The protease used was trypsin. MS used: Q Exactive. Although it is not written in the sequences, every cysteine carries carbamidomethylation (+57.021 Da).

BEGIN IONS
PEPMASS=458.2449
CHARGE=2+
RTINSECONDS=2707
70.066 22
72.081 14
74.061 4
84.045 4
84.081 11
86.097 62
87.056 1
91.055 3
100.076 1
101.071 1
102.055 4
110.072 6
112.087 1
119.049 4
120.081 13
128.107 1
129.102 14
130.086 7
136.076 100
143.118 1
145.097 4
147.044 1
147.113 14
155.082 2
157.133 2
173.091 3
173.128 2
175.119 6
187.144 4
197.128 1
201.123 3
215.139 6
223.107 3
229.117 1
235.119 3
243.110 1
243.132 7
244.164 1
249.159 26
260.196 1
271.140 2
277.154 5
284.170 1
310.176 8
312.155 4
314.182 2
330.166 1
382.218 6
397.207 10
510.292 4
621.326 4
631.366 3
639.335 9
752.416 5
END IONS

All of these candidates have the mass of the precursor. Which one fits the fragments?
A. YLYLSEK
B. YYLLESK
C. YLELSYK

Final answer: C, YLELSYK. Ion types: b and y; matched: 4 for A, 2 for B and 7 for C.

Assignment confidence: secure, 99%
Annotation:
84.045,imm E-H2O
84.081,imm K-NH3
86.097,imm L/I
102.055,imm E
129.102,y1-H2O
130.086,y1-NH3
136.076,imm Y
147.113,y1
173.128,int LS-CO
201.123,int LS
215.139,int LE-CO
243.132,int LE
249.159,a2
277.154,b2
310.176,y2
312.155,int ELS-H2O
330.166,int ELS
397.207,y3
510.292,y4
621.326,y5-H2O
639.335,y5
752.416,y6